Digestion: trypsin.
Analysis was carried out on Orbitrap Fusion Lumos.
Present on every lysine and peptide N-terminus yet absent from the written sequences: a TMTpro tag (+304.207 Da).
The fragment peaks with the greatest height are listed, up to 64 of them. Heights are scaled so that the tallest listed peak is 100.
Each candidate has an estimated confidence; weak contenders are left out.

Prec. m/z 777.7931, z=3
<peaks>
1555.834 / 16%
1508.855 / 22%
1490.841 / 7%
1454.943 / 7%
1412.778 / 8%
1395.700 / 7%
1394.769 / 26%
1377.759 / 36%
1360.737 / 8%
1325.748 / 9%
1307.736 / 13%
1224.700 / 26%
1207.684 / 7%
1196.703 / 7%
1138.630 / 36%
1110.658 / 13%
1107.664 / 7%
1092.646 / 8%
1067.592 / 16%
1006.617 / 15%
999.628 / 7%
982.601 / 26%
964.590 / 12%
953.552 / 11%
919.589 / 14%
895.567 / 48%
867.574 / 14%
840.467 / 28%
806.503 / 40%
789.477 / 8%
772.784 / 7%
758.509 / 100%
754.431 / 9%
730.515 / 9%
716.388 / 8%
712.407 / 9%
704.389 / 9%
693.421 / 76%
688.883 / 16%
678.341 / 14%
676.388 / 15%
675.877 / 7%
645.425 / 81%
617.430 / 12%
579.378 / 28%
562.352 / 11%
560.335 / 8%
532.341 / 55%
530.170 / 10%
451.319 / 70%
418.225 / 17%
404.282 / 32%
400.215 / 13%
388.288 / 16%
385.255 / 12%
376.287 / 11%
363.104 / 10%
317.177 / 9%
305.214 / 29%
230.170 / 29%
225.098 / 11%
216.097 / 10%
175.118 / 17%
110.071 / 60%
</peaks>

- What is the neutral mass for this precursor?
  Computed: 2330.357 Da. Method: (m/z − 1.00728) × 3.

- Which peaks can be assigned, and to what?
  451.319 y1
579.378 y2
693.421 y3
806.503 y4
919.589 y5
1006.617 y6
1107.664 y7
404.282 b1
532.341 b2
645.425 b3
758.509 b4
895.567 b5
982.601 b6
1110.658 b7
1224.700 b8
1325.748 b9
1412.778 b10
562.352 y2-NH3
676.388 y3-NH3
789.477 y4-NH3
964.590 b6-H2O
1092.646 b7-H2O
1207.684 b8-NH3
1307.736 b9-H2O
1394.769 b10-H2O
754.431 b11-H2O^2
376.287 a1
617.430 a3
730.515 a4
867.574 a5
1196.703 a8
216.097 internal-SQ
225.098 internal-HS
110.071 imm H
305.214 intact tag

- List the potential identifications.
  VQLLHSQNTSLINQK (confident, 99%)

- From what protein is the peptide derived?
  Myosin-6 (Myh6, Q02566), residues 1715 to 1729; it is shared, with other genes numbering 1.

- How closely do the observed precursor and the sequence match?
  With a calculated m/z of 777.7929, the error comes to +0.3 ppm.

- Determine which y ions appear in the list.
  y1, y2, y3, y4, y5, y6 and y7.

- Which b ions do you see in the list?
  b1, b2, b3, b4, b5, b6, b7, b8, b9 and b10.